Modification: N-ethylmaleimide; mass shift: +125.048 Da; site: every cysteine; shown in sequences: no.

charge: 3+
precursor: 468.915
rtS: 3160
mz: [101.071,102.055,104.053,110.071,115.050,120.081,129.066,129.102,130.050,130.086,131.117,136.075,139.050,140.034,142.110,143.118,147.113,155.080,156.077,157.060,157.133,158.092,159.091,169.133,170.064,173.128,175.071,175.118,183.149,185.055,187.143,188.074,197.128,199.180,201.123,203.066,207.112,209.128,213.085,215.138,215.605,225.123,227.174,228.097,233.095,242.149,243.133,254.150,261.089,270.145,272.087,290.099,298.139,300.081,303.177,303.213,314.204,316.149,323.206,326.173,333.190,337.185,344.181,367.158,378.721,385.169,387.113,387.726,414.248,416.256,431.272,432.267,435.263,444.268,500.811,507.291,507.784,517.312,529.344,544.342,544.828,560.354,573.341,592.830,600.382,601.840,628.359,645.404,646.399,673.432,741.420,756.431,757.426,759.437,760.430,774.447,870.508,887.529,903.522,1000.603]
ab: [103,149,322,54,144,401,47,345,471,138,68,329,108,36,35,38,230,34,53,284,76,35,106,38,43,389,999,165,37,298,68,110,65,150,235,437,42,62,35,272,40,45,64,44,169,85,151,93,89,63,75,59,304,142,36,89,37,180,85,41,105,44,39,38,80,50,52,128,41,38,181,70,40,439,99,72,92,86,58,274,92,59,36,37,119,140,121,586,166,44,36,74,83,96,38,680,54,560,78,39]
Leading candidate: DSDSILETLQRK
Posterior probability: 99%
Alternative assignments: -
Monoisotopic mass: 1403.7256 Da; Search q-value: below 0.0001; Protein: NADH dehydrogenase [ubiquinone] flavoprotein 2, mitochondrial (Ndufv2, P19234); Position in protein: 143-154; Precursor neutral mass: 1403.723 Da; Order not fixed by the main ion series: D1-S2, D3-S4, T8-L9
Explained peaks: 101.071 (Imm-Q); 102.055 (Imm-E); 129.102 (y_1-H2O); 130.086 (y_1-NH3); 147.113 (y_1); 173.128 (int SI-CO); 175.071 (a_2); 185.055 (b_2-H2O); 187.143 (int TL-CO); 197.128 (int TL-H2O); 199.180 (int IL-CO); 201.123 (int SI); 203.066 (b_2); 215.138 (int TL); 225.123 (int LE-H2O); 227.174 (int IL); 242.149 (int LQ); 243.133 (int LE); 290.099 (a_3); 298.139 (int DSI-H2O); 300.081 (b_3-H2O); 303.213 (y_2); 314.204 (y_5-H2O(2+)); 316.149 (int DSI); 323.206 (y_5(2+)); 326.173 (int LET-H2O); 344.181 (int LET); 378.721 (y_6-H2O(2+)); 387.113 (b_4-H2O); 387.726 (y_6(2+)); 414.248 (y_3-NH3); 431.272 (y_3); 435.263 (y_7-H2O(2+)); 444.268 (y_7(2+)); 500.811 (y_8(2+)); 592.830 (y_10-H2O(2+)); 601.840 (y_10(2+)); 645.404 (y_5); 756.431 (y_6-H2O); 757.426 (y_6-NH3); 774.447 (y_6); 870.508 (y_7-NH3); 887.529 (y_7)

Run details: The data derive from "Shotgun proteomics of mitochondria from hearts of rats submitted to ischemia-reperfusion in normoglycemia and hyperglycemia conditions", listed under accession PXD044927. Sample species: Rattus norvegicus. The sample: material: cardiac mitochondria; treatment: ex vivo ischemia-reperfusion; medium: hyperglycemic Krebs-Henseleit buffer. The protease used was trypsin. Measurements were performed with Q Exactive HF as the instrument.